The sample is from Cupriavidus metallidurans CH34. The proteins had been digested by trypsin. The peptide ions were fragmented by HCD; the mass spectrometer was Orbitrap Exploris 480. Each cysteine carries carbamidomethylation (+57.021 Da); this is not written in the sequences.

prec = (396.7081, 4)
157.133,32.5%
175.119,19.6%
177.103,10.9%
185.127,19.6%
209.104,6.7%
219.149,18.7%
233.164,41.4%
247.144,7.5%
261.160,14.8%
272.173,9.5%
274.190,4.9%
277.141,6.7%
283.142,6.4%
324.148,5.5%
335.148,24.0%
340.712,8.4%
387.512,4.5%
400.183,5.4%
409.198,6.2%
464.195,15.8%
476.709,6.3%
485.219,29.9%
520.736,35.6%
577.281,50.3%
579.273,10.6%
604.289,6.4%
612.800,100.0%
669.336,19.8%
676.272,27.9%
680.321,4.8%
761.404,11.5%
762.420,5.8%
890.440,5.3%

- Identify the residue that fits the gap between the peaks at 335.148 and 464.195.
  Between the peaks lies a gap of 129.047, matching glutamate (E), for which the residue mass is 129.043.

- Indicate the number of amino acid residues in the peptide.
  Residue count: 13.

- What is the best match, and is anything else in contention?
  VFLALAHRPDECR (prob. 99%)

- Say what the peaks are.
  175.119 y1, 335.148 y2, 464.195 y3, 676.272 y5, 485.219 y7++, 520.736 y8++, 577.281 y9++, 612.800 y10++, 669.336 y11++, 247.144 b2, 476.709 y7-NH3++, 604.289 y10-NH3++, 219.149 a2, 157.133 int. LA-CO, 185.127 int. LA, 209.104 int. AH, 233.164 int. FL-CO, 261.160 int. FL

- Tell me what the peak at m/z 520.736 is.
  The ion observed at m/z 520.736 is y8++. It represents the last 8 residues (AHRPDECR), charge 2+.

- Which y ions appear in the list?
  y1, y2, y3, y5, y7, y8, y9, y10 and y11.

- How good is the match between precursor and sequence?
  Error -0.3 ppm vs. calculated m/z 396.7082.

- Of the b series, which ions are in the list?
  b2.